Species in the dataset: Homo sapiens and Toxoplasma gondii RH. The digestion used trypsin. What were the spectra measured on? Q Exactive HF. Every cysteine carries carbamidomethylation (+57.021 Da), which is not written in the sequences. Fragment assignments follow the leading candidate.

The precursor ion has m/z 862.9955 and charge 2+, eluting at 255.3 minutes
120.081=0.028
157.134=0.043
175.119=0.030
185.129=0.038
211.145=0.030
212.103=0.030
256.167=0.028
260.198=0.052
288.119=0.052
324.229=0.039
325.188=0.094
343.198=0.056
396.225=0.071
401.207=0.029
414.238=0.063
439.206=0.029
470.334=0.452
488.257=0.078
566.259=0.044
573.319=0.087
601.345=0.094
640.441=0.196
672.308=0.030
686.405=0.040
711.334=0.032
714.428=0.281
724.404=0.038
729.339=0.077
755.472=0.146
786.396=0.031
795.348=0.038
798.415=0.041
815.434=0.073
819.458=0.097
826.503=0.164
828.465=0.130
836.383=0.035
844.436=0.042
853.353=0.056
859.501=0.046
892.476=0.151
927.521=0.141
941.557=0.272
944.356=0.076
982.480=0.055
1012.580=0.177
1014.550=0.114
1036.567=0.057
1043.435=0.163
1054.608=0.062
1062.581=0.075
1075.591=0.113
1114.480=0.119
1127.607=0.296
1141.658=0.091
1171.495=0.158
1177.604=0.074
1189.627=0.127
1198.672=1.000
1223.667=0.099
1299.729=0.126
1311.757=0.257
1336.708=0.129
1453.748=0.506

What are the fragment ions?
m/z 260.20: y2+
m/z 470.33: y4+
m/z 640.44: y6+
m/z 755.47: y7+
m/z 826.50: y8+
m/z 1141.66: y11+
m/z 1198.67: y12+
m/z 1311.76: y13+
m/z 185.13: b2+
m/z 256.17: b3+
m/z 343.20: b4+
m/z 414.24: b5+
m/z 786.40: b9+
m/z 325.19: b4-H2O+
m/z 396.23: b5-H2O+
m/z 157.13: a2+
m/z 324.23: int. LPI

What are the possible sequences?
AIASALGSDLADGLPILK
Posterior probability: 0.99
Another precursor seems to contribute: VDDHVM[+15.9949]CAVAGLTADANILINQAR/3 at m/z 861.76, with y1+ 175.12, y4+ 488.26, b5+ 566.26, y5+ 601.35, y6+ 714.43, y8+ 941.56, b9+ 1043.44, b11+ 1171.50